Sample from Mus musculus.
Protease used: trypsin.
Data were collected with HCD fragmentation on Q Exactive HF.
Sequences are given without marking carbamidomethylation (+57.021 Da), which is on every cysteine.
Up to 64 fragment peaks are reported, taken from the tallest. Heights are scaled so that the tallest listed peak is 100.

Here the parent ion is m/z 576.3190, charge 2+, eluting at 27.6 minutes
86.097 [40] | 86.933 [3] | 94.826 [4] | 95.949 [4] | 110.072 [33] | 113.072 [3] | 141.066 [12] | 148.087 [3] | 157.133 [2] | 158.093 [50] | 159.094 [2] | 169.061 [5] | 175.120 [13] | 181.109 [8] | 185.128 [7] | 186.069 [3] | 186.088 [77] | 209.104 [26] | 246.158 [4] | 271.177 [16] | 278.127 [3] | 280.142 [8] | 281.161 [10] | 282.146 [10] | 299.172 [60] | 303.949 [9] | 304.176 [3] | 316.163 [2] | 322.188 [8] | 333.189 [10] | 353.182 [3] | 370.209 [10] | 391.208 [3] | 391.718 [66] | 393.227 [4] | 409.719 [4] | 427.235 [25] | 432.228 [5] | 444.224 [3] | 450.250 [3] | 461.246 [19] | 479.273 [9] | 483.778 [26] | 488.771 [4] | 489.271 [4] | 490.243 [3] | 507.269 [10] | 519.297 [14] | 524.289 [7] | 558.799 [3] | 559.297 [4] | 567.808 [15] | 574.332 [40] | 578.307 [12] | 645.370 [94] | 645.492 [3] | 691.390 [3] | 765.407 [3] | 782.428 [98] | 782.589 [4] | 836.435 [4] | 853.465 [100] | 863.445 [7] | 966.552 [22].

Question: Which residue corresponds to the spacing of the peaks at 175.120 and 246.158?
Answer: The observed gap, 71.038, agrees with the residue mass of alanine (A), 71.037.

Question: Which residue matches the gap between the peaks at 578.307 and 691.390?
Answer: The spacing comes out at 113.083. That corresponds to leucine or isoleucine (L/I), residue mass 113.084.

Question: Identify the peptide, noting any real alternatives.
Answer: NALAHALQSAR
Posterior probability: 0.99
Other candidates: none in contention

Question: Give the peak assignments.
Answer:
| m/z | ion |
|---|---|
| 86.097 | Imm-L/I |
| 110.072 | Imm-H |
| 157.133 | internal-AL-CO |
| 158.093 | a(2) |
| 169.061 | b(2)-NH3 |
| 175.120 | y(1) |
| 181.109 | internal-AH-CO |
| 185.128 | internal-AL |
| 186.088 | b(2) |
| 209.104 | internal-AH |
| 246.158 | y(2) |
| 271.177 | a(3) |
| 280.142 | internal-AHA |
| 281.161 | b(3)-H2O |
| 282.146 | b(3)-NH3 |
| 299.172 | b(3) |
| 316.163 | y(3)-NH3 |
| 322.188 | internal-LAH |
| 333.189 | y(3) |
| 353.182 | b(4)-NH3 |
| 370.209 | b(4) |
| 391.718 | y(7)++ |
| 393.227 | internal-ALAH |
| 427.235 | y(8)++ |
| 444.224 | y(4)-NH3 |
| 450.250 | internal-HALQ |
| 461.246 | y(4) |
| 479.273 | a(5) |
| 483.778 | y(9)++ |
| 490.243 | b(5)-NH3 |
| 507.269 | b(5) |
| 519.297 | y(10)++ |
| 567.808 | parent-NH3++ |
| 574.332 | y(5) |
| 578.307 | b(6) |
| 645.370 | y(6) |
| 691.390 | b(7) |
| 765.407 | y(7)-NH3 |
| 782.428 | y(7) |
| 836.435 | y(8)-NH3 |
| 853.465 | y(8) |
| 966.552 | y(9) |

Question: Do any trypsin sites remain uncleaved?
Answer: Count: 0.